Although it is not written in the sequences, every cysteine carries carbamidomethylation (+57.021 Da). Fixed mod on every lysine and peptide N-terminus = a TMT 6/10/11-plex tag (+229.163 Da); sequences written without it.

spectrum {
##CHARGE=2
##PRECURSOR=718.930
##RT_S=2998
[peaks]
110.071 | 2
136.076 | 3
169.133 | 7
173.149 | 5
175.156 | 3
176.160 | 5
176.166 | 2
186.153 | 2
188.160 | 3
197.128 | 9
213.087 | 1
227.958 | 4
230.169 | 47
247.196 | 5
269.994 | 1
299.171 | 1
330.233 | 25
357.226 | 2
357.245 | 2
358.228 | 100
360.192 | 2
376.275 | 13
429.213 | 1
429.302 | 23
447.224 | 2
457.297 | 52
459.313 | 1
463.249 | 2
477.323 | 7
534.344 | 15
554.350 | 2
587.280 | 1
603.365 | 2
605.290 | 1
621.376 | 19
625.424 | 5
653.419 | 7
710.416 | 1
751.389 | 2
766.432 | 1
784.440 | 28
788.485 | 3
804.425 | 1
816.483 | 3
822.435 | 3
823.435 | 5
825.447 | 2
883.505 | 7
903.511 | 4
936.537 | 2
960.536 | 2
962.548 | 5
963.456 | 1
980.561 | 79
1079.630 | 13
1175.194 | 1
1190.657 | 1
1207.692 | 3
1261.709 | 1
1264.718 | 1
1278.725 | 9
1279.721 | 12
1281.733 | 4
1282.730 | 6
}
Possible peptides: {"QVPVYSGTK": 0.99}
Formula: C60[13C]8H111N13[15N]2O18; Monoisotopic mass: 1435.8441 Da; Intensity explained: 83%; Bond coverage: 8 of 8; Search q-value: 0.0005; Precursor neutral mass: 1435.845 Da; Cleavage: one end was not made by the enzyme
Interpreted peaks: 136.076 = Y immonium; 169.133 = int VP-CO; 197.128 = int VP; 230.169 = whole tag; 330.233 = a1+; 358.228 = b1+; 360.192 = int PVY; 376.275 = y1+; 429.302 = a2+; 447.224 = int PVYS; 457.297 = b2+; 459.313 = y2-H2O+; 477.323 = y2+; 534.344 = y3+; 554.350 = b3+; 603.365 = y4-H2O+; 605.290 = int PVYSGT; 621.376 = y4+; 625.424 = a4+; 653.419 = b4+; 710.416 = parent-NH3++; 766.432 = y5-H2O+; 784.440 = y5+; 788.485 = a5+; 816.483 = b5+; 883.505 = y6+; 903.511 = b6+; 960.536 = b7+; 962.548 = y7-H2O+; 980.561 = y7+; 1079.630 = y8+

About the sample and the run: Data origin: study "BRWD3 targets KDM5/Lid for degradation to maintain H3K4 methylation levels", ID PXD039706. The origin of the sample is Drosophila melanogaster. Recorded for this sample: material: embryos; time: 18-24 h after egg laying; extract: anti-HA immunoprecipitation; mixed conditions: BRWD3-HA IP and Oregon-R control IP, 3 replicates each. The proteins had been digested by trypsin. Mass spectrometer: Orbitrap Fusion. Fragmentation method: HCD.